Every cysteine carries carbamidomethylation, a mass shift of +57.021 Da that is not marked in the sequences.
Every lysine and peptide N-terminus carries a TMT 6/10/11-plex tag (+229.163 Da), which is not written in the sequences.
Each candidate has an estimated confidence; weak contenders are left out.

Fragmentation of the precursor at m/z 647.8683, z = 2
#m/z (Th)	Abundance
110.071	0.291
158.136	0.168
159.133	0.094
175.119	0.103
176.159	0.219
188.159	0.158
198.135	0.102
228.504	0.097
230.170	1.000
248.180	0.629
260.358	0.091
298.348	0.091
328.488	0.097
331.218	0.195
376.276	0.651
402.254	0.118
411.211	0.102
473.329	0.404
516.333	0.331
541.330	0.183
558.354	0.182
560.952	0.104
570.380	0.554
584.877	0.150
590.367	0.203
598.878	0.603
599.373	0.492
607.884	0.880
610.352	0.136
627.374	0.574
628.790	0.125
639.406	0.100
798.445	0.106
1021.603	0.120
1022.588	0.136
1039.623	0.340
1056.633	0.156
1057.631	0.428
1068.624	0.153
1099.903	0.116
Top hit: TARS(ph)PPK, probability 99%
Modifications: phosphorylation on S4 | Chemical formula: C48[13C]8H98N13[15N]2O17P | Calculated mass: 1293.7212 Da | Precursor mass error: +0.7 ppm | Backbone bonds with an ion: 6 of 6 | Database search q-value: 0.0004 | Protein match: Zinc finger protein 40 (HIVEP1, P15822) | Location: 229-235 | Measured neutral mass: 1293.722 Da
Marked peaks: 230.17 (cleaved tag); 331.22 (b1); 376.28 (y1); 402.25 (b2); 473.33 (y2); 541.33 (b3-NH3); 558.35 (b3); 570.38 (y3); 598.88 (precursor-H3PO4²⁺); 627.37 (b4-H3PO4); 639.41 (y4-H3PO4)

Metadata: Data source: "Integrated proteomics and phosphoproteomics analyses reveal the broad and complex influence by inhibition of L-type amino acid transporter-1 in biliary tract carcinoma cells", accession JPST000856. Organism: Homo sapiens. Experimental condition: strain: KKU-100; material: biliary tract cancer cells; extract: IMAC phosphopeptide enrichment. Enzyme used for proteolysis: trypsin. The instrument was Q Exactive.